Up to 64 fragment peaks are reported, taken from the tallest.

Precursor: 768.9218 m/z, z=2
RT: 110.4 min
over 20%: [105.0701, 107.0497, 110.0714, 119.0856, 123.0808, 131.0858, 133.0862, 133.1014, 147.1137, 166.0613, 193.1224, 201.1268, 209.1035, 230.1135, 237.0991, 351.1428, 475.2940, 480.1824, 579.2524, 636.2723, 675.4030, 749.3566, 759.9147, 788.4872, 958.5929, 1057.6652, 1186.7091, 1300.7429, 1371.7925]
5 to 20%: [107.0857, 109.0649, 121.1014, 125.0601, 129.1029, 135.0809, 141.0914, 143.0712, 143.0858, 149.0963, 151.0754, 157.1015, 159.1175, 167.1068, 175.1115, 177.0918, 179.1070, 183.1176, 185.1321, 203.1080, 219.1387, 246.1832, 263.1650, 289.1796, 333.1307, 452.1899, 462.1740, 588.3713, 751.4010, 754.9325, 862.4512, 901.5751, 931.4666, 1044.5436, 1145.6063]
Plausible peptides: {"[Formyl]-HANEVGLLSITQVK": "fairly high"}
Mass error: -1.1 ppm
Matched intensity: 64%
Backbone bonds with an ion: 12 of 13
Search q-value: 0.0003
Protein's organism: Saccharomyces cerevisiae
Measured neutral mass: 1535.829 Da
Interpreted peaks: 147.1137 -> y1+; 246.1832 -> y2+; 475.2940 -> y4+; 588.3713 -> y5+; 675.4030 -> y6+; 788.4872 -> y7+; 901.5751 -> y8+; 958.5929 -> y9+; 1057.6652 -> y10+; 1186.7091 -> y11+; 1300.7429 -> y12+; 1371.7925 -> y13+; 166.0613 -> b1+; 237.0991 -> b2+; 351.1428 -> b3+; 480.1824 -> b4+; 579.2524 -> b5+; 636.2723 -> b6+; 749.3566 -> b7+; 862.4512 -> b8+; 129.1029 -> y1-H2O+; 333.1307 -> b3-H2O+; 462.1740 -> b4-H2O+; 931.4666 -> b9-H2O+; 1044.5436 -> b10-H2O+; 1145.6063 -> b11-H2O+; 209.1035 -> a2+; 452.1899 -> a4+; 759.9147 -> prec-H2O++; 230.1135 -> internal TQ; 110.0714 -> Imm-H

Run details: Sample from Saccharomyces cerevisiae. Experimental condition: material: mitochondria. For digestion, trypsin was used. Instrument: Orbitrap Exploris 480.